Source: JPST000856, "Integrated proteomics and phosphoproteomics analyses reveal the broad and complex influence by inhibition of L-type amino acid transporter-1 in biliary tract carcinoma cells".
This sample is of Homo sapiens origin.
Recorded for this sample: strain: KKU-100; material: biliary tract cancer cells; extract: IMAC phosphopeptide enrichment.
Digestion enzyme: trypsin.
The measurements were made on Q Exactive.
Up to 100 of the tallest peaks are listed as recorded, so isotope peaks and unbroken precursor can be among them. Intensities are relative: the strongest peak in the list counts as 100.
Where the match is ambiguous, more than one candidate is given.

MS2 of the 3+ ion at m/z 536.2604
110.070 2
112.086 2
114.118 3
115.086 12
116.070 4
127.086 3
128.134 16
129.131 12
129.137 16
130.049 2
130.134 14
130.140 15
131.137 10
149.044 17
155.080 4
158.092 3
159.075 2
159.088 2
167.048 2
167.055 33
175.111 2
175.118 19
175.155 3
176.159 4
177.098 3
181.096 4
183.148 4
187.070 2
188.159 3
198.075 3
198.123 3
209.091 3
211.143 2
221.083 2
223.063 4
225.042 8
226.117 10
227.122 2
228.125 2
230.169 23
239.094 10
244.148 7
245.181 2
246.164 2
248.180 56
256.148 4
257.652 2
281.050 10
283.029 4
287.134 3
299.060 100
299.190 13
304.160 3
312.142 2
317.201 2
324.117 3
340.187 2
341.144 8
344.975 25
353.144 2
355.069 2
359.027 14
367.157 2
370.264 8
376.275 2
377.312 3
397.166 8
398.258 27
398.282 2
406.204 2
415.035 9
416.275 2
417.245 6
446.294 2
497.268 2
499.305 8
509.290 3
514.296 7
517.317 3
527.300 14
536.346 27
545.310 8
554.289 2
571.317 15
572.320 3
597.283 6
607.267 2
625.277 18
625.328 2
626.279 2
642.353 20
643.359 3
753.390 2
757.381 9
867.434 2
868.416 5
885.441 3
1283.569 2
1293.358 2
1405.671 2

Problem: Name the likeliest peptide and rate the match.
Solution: (+229.16)-S(+79.97)VEPQDAGPLER
Match probability: 99%

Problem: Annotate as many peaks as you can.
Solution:
175.118: y1 +R
304.160: y2 +E
417.245: y3 +L
514.296: y4 +P
257.652: y4++
571.317: y5 +G
642.353: y6 +A
757.381: y7 +D
885.441: y8 +Q
397.166: b1 +(+229.16)-S(+79.97)
625.277: b3 +VE
158.092: y1-NH3
287.134: y2-NH3
497.268: y4-NH3
554.289: y5-NH3
625.328: y6-NH3
868.416: y8-NH3
398.258: b2-H3PO4
527.300: b3-H3PO4
607.267: b3-H2O
867.434: b6-H3PO4
597.283: a3
226.117: int(AGP)
340.187: int(PLE)
341.144: int(PQD)
112.086: immonium R-NH3
230.169: cleaved tag
128.134: reporter
129.131: reporter
129.137: reporter
130.134: reporter
130.140: reporter
131.137: reporter
227.122: int(AGP) M+1
572.320: y5 M+1
626.279: b3 M+1
643.359: y6 M+1